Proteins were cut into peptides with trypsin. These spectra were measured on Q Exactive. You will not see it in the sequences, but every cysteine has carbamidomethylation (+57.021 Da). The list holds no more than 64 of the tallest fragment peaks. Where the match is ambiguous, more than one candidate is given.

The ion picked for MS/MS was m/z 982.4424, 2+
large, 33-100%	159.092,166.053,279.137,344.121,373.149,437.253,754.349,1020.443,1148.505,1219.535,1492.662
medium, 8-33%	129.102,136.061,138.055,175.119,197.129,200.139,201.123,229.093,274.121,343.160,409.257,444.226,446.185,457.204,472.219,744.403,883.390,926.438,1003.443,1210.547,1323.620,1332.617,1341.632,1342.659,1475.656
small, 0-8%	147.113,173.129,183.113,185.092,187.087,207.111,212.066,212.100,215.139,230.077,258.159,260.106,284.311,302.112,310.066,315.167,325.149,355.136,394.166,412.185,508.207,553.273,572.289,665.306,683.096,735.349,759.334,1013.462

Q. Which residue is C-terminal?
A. It is arginine (R).

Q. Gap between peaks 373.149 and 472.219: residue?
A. They sit 99.070 apart, and that matches valine (V) (residue mass 99.068).

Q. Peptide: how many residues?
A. The peptide has 16 residues.

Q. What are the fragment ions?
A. 175.119 y1+ +R, 553.273 y4+ +YNT, 754.349 y6+ +SN, 883.390 y7+ +E, 1020.443 y8+ +H, 1148.505 y9+ +Q, 1219.535 y10+ +A, 1332.617 y11+ +L, 1492.662 y12+ +C, 373.149 b3+ +ADW, 472.219 b4+ +V, 1210.547 b10+, 258.159 y2-H2O+, 355.136 b3-H2O+, 444.226 a4+, 260.106 int(VC), 274.121 int(CL), 302.112 int(DW), 446.185 int(WVC), 159.092 Imm-W

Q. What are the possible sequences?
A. {"ADWVCLAQHESNYNTR": "99%"}